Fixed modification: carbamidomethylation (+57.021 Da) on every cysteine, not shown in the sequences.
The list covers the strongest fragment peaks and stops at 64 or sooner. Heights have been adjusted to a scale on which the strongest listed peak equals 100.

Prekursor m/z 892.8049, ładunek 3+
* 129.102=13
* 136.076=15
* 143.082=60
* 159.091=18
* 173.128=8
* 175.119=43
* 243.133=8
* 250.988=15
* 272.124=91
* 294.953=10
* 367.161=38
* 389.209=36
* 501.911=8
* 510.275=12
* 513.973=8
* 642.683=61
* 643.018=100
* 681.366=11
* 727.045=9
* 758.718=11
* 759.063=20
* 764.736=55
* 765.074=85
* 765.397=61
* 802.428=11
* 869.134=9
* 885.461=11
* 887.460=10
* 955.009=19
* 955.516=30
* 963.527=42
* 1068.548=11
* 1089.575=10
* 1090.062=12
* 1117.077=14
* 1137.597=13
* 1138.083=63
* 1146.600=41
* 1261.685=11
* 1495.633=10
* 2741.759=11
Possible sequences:
- AAELPPGN[+0.9840]YRLVVFELENFQGRR: highly likely
Modified residues: deamidation on N8 | Elemental formula: C121H186N34O35 | Monoisotopic mass: 2675.3820 Da | Backbone bonds with an ion: 7 of 22 | From protein: Beta-crystallin B1 (CRYBB1, P53674) | Observed mass: 2675.393 Da | Residues the ladder does not order: P5-N8, Y9-E15, L16-E17, N18-R22
Matched peaks: {"b3": 272.124, "y19-NH3++": 1138.083, "b2": 143.082, "y1": 175.119, "y15++": 963.527, "y19++": 1146.600, "int. PPGN[+0.9840]": 367.161, "y6++": 389.209, "y15-NH3++ isotope": 955.516, "y15-NH3++": 955.009, "Y immonium": 136.076, "y19-H2O++": 1137.597, "y8++": 510.275, "y20+++": 802.428, "y18-NH3++": 1089.575}

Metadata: The sample was sourced from Homo sapiens. The sample: material: lens fiber cells; extract: urea-insoluble fraction; lens region: cortex. The peptides come from proteins digested with trypsin. For these measurements the instrument was Q Exactive and fragmentation was done by HCD.